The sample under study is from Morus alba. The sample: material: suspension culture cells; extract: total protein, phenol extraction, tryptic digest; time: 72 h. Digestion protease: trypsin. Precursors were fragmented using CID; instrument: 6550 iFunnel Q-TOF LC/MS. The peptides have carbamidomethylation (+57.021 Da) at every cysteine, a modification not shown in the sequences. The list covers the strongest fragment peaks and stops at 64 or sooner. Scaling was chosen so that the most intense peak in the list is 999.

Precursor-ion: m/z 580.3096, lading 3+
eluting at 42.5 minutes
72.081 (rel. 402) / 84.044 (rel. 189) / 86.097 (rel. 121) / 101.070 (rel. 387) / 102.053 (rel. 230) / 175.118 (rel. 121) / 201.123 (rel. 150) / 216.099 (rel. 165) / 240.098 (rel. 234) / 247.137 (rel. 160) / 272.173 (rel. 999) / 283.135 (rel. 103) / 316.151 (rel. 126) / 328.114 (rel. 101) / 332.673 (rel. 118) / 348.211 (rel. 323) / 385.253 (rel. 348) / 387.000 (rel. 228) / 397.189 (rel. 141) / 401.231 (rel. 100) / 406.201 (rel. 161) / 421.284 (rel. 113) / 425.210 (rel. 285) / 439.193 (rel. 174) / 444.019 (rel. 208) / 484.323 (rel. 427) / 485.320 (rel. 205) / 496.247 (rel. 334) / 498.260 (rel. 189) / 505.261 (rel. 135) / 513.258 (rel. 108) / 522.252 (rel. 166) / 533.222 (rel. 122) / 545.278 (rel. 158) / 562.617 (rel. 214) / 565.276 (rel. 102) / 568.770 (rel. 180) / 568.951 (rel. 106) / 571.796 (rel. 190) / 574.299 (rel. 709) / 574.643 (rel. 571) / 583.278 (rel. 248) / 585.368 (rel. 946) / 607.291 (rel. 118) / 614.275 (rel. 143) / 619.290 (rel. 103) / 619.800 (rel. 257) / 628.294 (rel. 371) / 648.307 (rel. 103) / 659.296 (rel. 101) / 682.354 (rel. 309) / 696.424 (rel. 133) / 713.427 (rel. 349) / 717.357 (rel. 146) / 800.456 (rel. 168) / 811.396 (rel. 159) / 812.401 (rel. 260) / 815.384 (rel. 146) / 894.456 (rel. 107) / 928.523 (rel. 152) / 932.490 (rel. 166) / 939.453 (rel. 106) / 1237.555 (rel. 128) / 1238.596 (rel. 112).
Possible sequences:
#1 APNNVSVEQSQTVIPR [very high]
PTMs: none
Elemental formula: C73H123N23O26
Calculated monoisotopic mass: 1737.9010 Da
Error: +3.5 ppm
Explained intensity: 57%
Backbone bonds with an ion: 13 of 15
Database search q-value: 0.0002
Matched peaks: 175.12 (y1) | 272.17 (y2) | 385.25 (y3) | 484.32 (y4) | 585.37 (y5) | 713.43 (y6) | 800.46 (y7) | 928.52 (y8) | 283.14 (b3) | 397.19 (b4) | 496.25 (b5) | 583.28 (b6) | 682.35 (b7) | 811.40 (b8) | 939.45 (b9) | 348.21 (y6-H2O²⁺) | 565.28 (b6-H2O) | 574.30 (precursor-H2O³⁺) | 574.64 (precursor-NH3³⁺) | 201.12 (int TV) | 316.15 (int SVE) | 425.21 (int PNNV) | 72.08 (imm(V)) | 84.04 (imm(E-H2O)) | 86.10 (imm(L/I)) | 101.07 (imm(Q))